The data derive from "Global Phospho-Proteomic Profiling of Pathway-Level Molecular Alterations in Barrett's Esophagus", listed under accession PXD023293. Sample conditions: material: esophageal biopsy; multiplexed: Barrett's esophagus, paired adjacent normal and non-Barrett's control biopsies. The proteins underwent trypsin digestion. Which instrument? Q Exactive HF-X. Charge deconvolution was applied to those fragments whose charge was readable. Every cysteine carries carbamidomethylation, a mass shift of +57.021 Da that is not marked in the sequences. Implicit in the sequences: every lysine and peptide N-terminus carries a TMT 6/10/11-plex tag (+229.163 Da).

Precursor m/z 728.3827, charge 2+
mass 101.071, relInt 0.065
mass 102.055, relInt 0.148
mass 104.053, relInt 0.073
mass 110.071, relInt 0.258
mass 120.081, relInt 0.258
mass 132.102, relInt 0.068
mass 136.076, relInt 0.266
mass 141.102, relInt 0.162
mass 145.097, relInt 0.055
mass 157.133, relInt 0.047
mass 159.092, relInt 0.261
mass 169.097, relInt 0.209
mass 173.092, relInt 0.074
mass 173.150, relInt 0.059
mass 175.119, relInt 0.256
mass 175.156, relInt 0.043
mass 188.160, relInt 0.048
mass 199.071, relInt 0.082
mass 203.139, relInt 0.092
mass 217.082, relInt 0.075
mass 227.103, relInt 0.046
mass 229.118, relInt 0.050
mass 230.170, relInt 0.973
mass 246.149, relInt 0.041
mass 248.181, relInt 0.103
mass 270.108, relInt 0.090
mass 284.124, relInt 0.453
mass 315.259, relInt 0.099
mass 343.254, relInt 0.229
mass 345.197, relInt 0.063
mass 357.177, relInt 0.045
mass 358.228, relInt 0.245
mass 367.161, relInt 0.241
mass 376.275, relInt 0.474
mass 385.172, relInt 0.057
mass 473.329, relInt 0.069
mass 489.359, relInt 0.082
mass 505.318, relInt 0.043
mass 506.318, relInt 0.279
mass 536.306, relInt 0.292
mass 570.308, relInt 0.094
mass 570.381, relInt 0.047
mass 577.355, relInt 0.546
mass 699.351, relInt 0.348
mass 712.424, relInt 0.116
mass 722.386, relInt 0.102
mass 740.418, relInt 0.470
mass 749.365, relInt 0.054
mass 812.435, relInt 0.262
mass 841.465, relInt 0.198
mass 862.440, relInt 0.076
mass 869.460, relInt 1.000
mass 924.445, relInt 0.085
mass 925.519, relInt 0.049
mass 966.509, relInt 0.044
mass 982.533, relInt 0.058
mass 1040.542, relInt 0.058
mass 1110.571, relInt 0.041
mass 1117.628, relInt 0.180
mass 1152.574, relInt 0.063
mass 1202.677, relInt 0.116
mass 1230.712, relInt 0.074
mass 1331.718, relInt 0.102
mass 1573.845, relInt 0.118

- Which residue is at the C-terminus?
  L/I (leucine or isoleucine).

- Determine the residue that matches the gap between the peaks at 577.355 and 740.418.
  The peaks are 163.063 apart, matching tyrosine (Y) with residue mass 163.063.

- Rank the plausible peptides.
  LYAYEPADTAL
Reliability: very strong

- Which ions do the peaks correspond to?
  132.102 -> y1, 203.139 -> y2, 343.254 -> b1, 506.318 -> b2, 577.355 -> b3, 740.418 -> b4, 869.460 -> b5, 966.509 -> b6, 1152.574 -> b8, 315.259 -> a1, 712.424 -> a4, 841.465 -> a5, 284.124 -> internal PAD, 385.172 -> internal PADT, 102.055 -> immonium E, 136.076 -> immonium Y, 230.170 -> cleaved tag

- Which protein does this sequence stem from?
  Anterior gradient protein 2 homolog (AGR2, O95994), residues 149 to 159.